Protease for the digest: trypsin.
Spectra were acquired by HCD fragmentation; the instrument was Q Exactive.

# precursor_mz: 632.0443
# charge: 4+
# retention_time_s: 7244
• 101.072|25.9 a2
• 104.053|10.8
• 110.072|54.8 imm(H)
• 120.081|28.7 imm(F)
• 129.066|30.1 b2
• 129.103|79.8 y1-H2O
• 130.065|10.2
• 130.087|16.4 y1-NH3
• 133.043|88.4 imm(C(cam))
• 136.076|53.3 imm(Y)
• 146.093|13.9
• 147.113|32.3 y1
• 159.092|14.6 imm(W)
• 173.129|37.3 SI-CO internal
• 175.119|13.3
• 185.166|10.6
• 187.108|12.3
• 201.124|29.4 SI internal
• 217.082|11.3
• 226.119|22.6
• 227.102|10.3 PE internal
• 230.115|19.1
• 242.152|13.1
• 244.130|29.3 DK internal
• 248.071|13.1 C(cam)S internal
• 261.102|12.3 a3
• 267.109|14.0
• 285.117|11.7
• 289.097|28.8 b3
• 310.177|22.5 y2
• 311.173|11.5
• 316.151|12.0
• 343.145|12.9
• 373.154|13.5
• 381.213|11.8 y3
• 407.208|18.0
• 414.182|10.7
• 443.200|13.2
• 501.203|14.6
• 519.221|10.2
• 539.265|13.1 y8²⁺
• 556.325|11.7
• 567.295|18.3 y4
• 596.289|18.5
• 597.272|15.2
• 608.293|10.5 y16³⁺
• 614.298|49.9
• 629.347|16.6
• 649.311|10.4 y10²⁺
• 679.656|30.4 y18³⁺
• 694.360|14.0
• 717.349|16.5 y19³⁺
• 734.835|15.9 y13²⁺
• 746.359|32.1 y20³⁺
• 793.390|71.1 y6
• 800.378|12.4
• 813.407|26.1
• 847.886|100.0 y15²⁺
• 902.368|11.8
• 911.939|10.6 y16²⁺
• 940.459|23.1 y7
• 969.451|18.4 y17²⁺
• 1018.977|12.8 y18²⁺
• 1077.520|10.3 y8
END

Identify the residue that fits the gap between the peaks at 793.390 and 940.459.
The observed gap, 147.069, agrees with the residue mass of phenylalanine (F), 147.068.

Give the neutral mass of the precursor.
2524.148 Da [(m/z − 1.00728) × 4].

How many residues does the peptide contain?
Number of residues: 23.

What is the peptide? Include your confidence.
{"AGC(cam)SIVDKPEGGGGYHFPEWAYK": "99%"}